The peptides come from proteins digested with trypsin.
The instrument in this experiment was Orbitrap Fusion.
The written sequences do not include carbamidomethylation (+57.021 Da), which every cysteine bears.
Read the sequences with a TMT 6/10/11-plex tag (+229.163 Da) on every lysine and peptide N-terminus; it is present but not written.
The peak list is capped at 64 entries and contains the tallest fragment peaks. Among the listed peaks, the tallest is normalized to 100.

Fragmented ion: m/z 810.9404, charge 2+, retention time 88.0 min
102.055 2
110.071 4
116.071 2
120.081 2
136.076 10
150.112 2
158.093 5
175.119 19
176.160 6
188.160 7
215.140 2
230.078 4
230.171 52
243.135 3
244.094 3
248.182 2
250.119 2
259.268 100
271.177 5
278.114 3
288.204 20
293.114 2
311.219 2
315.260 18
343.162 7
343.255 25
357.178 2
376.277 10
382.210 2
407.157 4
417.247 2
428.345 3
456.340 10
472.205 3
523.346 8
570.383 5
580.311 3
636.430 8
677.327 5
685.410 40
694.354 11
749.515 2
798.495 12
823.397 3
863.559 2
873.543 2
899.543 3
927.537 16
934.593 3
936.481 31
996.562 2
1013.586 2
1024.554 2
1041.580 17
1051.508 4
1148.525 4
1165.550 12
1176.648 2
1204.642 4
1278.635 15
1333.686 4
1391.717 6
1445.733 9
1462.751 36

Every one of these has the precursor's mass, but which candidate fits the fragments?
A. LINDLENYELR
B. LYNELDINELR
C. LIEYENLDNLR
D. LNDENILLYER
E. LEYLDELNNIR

Option A. Match counts for b and y ions: 19 for A, 7 for B, 7 for C, 5 for D and 5 for E.

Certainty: 0.99
Peak annotations: 102.055 is imm E; 136.076 is imm Y; 158.093 is y1-NH3; 175.119 is y1; 215.140 is int. LE-CO; 230.078 is int. ND; 230.171 is cleaved tag; 243.135 is int. LE; 244.094 is int. EN; 250.119 is int. NY-CO; 271.177 is y2-NH3; 278.114 is int. NY; 288.204 is y2; 293.114 is int. YE; 315.260 is a1; 343.162 is int. IND; 343.255 is b1; 357.178 is int. LEN; 407.157 is int. ENY; 417.247 is y3; 428.345 is a2; 456.340 is b2; 472.205 is int. NDLE; 570.383 is b3; 580.311 is y4; 677.327 is y5-NH3; 685.410 is b4; 694.354 is y5; 798.495 is b5; 823.397 is y6; 899.543 is a6; 927.537 is b6; 936.481 is y7; 1013.586 is a7; 1024.554 is b7-NH3; 1041.580 is b7; 1051.508 is y8; 1148.525 is y9-NH3; 1165.550 is y9; 1176.648 is a8; 1204.642 is b8; 1278.635 is y10; 1333.686 is b9